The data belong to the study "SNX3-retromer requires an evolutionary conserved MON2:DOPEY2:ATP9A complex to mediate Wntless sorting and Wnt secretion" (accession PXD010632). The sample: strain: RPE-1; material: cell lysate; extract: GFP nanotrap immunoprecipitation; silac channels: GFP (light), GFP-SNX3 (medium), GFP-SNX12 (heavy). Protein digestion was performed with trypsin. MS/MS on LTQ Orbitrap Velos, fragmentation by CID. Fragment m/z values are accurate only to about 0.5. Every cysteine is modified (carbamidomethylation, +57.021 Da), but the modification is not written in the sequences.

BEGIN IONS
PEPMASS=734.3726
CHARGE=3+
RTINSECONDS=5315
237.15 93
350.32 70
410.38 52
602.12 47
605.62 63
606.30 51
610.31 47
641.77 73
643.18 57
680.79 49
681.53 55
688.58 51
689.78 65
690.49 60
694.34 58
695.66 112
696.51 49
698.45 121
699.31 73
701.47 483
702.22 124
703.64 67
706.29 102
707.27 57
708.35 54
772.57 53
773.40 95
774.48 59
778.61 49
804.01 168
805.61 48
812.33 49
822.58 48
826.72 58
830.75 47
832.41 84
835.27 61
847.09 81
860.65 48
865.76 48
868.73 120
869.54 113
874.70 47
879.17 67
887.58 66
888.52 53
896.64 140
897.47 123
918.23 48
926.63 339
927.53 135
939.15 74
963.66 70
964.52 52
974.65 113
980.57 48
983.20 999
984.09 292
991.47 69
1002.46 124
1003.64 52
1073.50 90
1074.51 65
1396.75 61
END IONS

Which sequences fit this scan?
VHLDIQVGEHANDYAEIAAK[Label:13C(6)15N(2)], 0.99

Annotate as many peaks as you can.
[(237.15, "b2"), (350.32, "b3"), (410.38, "y4"), (610.31, "y6"), (689.78, "y13-H2O++"), (695.66, "y19-H2O+++ or y19-NH3+++"), (701.47, "y19+++"), (773.40, "y7"), (774.48, "y7 M+1"), (812.33, "y15++"), (868.73, "y16++"), (896.64, "b16++"), (926.63, "y17++"), (983.20, "y18++"), (991.47, "b9"), (1002.46, "y9"), (1003.64, "y9 M+1"), (1073.50, "y10"), (1074.51, "y10 M+1"), (1396.75, "y13")]

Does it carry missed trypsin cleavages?
No.

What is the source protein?
Transmembrane emp24 domain-containing protein 9 (TMED9, Q9BVK6), residues 139 to 158.

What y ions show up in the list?
y4, y6, y7, y9, y10, y13, y15, y16, y17, y18 and y19.

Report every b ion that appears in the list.
b2, b3, b9 and b16.